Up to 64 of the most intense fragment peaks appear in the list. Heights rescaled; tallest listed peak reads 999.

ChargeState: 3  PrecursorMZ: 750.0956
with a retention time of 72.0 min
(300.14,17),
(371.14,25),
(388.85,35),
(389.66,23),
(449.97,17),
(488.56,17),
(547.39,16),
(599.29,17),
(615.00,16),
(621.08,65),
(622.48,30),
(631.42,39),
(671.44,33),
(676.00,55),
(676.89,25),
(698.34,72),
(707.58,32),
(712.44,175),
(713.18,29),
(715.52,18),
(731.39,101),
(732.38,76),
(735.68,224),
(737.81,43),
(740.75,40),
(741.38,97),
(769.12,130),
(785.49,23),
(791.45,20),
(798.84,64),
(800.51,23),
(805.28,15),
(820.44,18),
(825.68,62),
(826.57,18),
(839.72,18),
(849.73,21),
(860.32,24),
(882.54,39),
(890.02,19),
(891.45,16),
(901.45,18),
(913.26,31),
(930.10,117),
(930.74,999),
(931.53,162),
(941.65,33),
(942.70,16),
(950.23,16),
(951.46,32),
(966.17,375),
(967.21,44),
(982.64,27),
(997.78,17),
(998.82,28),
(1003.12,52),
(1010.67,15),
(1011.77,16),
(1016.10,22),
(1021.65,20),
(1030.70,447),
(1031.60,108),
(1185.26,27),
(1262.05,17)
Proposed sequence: STEAPLIIR(+6)PDSGNPLDTVLK(+6)
Confidence in the match: 90%
Chemical formula: C86[13C]12H166N26O33
Monoisotopic mass: 2247.2513 Da
Explained intensity: 49%
Cleavages seen: 4 of 20
Protein's organism: Mus musculus
Measured neutral mass: 2247.265 Da
Order not shown by the fragments: S1-T2, P5-R9, P10-K21
Labelled peaks: [(930.74, "y17^2+"), (1030.70, "y19^2+"), (966.17, "y18^2+"), (712.44, "b7 or y13^2+"), (769.12, "y14^2+ or b15-H2O^2+"), (631.42, "y12^2+"), (622.48, "y12-H2O^2+"), (371.14, "b4-H2O")]

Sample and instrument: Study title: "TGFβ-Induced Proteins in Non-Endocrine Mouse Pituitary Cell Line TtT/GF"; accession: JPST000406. The sample material stems from Mus musculus. Proteins were subjected to digestion with trypsin. Recorded on LTQ Orbitrap. The fragment scans are low resolution (about ±0.5 m/z).